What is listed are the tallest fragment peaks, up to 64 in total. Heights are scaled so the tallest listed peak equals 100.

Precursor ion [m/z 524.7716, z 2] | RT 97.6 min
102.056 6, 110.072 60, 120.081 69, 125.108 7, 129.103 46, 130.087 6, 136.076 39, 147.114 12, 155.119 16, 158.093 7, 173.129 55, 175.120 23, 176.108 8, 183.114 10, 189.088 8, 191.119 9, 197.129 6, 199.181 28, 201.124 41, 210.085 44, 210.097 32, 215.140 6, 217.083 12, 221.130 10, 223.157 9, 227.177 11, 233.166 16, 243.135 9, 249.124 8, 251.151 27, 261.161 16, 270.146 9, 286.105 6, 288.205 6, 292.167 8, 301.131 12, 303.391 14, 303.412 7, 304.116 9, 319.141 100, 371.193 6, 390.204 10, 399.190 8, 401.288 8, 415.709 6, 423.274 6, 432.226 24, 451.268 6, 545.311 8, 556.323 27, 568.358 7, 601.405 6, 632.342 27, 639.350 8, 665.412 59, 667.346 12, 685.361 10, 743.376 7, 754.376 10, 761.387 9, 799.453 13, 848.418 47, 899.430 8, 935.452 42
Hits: {"LSSESLLHY": "confident"}
Elemental formula: C47H73N11O16; Theoretical neutral mass: 1047.5237 Da; Bonds covered: 7 of 8; Protein: AT02348p (UQCR-C2, Q9VV75); Position in protein: 191-199; Peptide ends: one end was not made by the enzyme
Peak annotations:
102.056 → imm E
110.072 → imm H
136.076 → imm Y
173.129 → a2
183.114 → b2-H2O
189.088 → internal-SE-CO
199.181 → internal-LL-CO
201.124 → b2
217.083 → internal-SE
223.157 → internal-LH-CO
227.177 → internal-LL
251.151 → internal-LH
270.146 → b3-H2O
286.105 → internal-SSE-H2O
301.131 → y2-H2O
304.116 → internal-SSE
319.141 → y2
399.190 → b4-H2O
415.709 → y7-H2O++
432.226 → y3
451.268 → internal-SLLH
545.311 → y4
632.342 → y5
743.376 → y6-H2O
761.387 → y6
848.418 → y7
935.452 → y8

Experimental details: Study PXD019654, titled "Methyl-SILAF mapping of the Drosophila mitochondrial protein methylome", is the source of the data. Origin (species): Drosophila melanogaster. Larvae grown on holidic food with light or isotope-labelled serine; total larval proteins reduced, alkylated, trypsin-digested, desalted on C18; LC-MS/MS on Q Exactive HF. Proteolytic enzyme: trypsin. Tandem mass spectra were obtained by HCD.